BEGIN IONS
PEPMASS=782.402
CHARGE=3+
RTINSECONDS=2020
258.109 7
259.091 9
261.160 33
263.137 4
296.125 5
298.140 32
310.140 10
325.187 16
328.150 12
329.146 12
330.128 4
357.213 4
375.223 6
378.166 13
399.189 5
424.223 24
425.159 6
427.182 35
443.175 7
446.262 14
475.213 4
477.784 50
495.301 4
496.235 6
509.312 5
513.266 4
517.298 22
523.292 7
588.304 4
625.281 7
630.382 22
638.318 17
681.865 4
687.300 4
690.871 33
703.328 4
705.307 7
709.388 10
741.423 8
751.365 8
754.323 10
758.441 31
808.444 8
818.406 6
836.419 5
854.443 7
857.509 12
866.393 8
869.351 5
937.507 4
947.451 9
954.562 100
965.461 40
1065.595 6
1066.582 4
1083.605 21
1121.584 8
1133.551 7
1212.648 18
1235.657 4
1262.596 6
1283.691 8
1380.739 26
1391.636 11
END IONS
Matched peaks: 375.223 = y3, 446.262 = y4, 517.298 = y5, 630.382 = y6, 758.441 = y7, 857.509 = y8, 954.562 = y9, 477.784 = y9^2, 1083.605 = y10, 1212.648 = y11, 1283.691 = y12, 1380.739 = y13, 690.871 = y13^2, 854.443 = y16^2, 261.160 = b2, 424.223 = b3, 523.292 = b4, 638.318 = b5, 836.419 = b7, 965.461 = b8, 1133.551 = b10, 1262.596 = b11, 1391.636 = b12, 357.213 = y3-H2O, 1065.595 = y10-H2O, 1066.582 = y10-NH3, 681.865 = y13-H2O^2, 818.406 = b7-H2O, 947.451 = b8-H2O, 259.091 = internal EE, 263.137 = internal YV, 298.140 = internal EPA, 310.140 = internal PTE-H2O, 325.187 = internal PVQ, 328.150 = internal PTE, 330.128 = internal AEE, 378.166 = internal YVD, 399.189 = internal TEPA, 427.182 = internal EPAE, 443.175 = internal DPTE, 509.312 = internal PVQLA, 625.281 = internal PTEPAE
Proposed peptide: FLYVDPTEPAEEPVQLAAEVK (confident)
Formula: C108H165N23O35 | Calculated mass: 2344.1838 Da | Bonds covered: 16 of 20 | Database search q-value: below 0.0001 | Measured neutral mass: 2344.184 Da | Residues the ladder does not order: F1-L2, P6-T7, E19-K21
Likely co-fragmented peptide: DAAAIAEIDGVVSFGK (2+, m/z 781.90): 258.109 = b3, 329.146 = b4, 513.266 = b6, 1121.584 = y11

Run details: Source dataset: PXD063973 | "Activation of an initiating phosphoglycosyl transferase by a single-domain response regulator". Biological source: Myxococcus xanthus DK 1622. Sample details: strain: DK1622 background; material: cells. Digestion was done with trypsin. Data were collected with HCD fragmentation on Orbitrap Exploris 480.